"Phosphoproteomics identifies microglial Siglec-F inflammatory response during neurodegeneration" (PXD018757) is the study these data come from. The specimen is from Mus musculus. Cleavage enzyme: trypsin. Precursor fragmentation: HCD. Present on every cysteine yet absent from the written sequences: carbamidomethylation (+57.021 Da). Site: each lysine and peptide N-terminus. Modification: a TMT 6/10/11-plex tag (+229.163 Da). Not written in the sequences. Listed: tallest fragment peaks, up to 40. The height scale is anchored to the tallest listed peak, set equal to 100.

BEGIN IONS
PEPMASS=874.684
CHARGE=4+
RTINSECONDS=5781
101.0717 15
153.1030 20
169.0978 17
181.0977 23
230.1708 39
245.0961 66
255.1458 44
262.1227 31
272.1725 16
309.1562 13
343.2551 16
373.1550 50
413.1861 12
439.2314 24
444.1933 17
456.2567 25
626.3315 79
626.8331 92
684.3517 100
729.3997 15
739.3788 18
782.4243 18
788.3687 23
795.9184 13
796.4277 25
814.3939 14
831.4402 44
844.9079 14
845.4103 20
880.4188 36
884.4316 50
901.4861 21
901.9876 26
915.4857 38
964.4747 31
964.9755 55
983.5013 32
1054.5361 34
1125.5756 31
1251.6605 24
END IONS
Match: LGAEEERPGT(+79.97)PELAPAPM(+15.99)QAAAVAEPMPSPR (90%)
Modifications: phosphorylation on T10 and oxidation on M18; Elemental formula: C144[13C]4H241N39[15N]O51PS2; Cleavages seen: 12 of 30; Protein match: SH3 and multiple ankyrin repeat domains protein 3 (Shank3, Q4ACU6); Position in protein: 1225-1255; Protein's organism: Mus musculus; Measured neutral mass: 3494.707 Da
Peak labels:
272.1725 y2
456.2567 y4
684.3517 y6
884.4316 y8
983.5013 y9
1054.5361 y10
1125.5756 y11
343.2551 b1
729.3997 b5
788.3687 b12++
844.9079 b13++
964.4747 b16++
255.1458 y2-NH3
439.2314 y4-NH3
1251.6605 b10-H3PO4
626.3315 b10-H3PO4++
739.3788 b12-H3PO4++
795.9184 b13-H3PO4++
831.4402 b14-H3PO4++
915.4857 b16-H3PO4++
169.0978 AP internal
245.0961 PM(+15.99) internal
373.1550 PM(+15.99)Q internal
413.1861 PAPM(+15.99) internal
444.1933 APM(+15.99)Q internal
101.0717 immonium Q
230.1708 tag ion
626.8331 b10-H3PO4++ M+1
845.4103 b13++ M+1
964.9755 b16++ M+1